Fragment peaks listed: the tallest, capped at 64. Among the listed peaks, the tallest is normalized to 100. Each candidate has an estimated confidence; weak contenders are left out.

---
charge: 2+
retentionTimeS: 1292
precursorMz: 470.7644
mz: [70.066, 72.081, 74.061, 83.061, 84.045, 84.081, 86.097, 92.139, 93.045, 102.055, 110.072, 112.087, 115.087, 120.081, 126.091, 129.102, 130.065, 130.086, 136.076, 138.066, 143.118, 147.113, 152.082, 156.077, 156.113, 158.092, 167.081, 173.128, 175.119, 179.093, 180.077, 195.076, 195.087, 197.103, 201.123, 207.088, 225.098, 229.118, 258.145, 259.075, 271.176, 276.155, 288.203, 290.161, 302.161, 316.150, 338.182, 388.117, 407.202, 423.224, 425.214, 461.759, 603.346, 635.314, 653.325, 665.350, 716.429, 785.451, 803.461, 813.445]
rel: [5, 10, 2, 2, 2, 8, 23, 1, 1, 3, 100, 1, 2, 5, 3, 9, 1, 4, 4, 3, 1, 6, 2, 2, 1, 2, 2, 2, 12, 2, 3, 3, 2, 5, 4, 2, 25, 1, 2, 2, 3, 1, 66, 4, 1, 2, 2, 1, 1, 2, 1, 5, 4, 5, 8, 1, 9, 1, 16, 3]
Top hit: HSLSLDIR
Reliability: very high
Other candidates: nothing close
Mass error: +0.5 ppm | Bonds covered: 6 of 7 | From protein: Succinyl-diaminopimelate desuccinylase (COPRO5265_1515, B5Y693) | Position in protein: 314-321
Fragment assignments:
86.097  immonium L/I
110.072  immonium H
112.087  immonium R-17
158.092  y1-17
173.128  internal SL-28
175.119  y1
197.103  a2
201.123  internal SL
207.088  b2-18
225.098  b2
229.118  internal LD
271.176  y2-17
288.203  y2
316.150  internal SLD
338.182  b3
407.202  b4-18
425.214  b4
461.759  p-18^2+
603.346  y5
635.314  b6-18
653.325  b6
716.429  y6
785.451  y7-18
803.461  y7

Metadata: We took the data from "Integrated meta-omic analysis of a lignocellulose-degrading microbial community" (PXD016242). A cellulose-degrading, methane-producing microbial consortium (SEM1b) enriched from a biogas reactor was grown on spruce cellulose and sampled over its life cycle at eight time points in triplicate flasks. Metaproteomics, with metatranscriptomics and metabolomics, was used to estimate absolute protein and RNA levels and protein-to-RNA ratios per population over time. Experimental condition: organism: SEM1b microbial consortium (Ruminiclostridium thermocellum, Coprothermobacter proteolyticus, Methanothermobacter thermautotrophicus and others); material: cells from culture; medium: spruce cellulose medium; time: 23 h. Digest: trypsin. The instrument in this experiment was Q Exactive; ions were fragmented by HCD.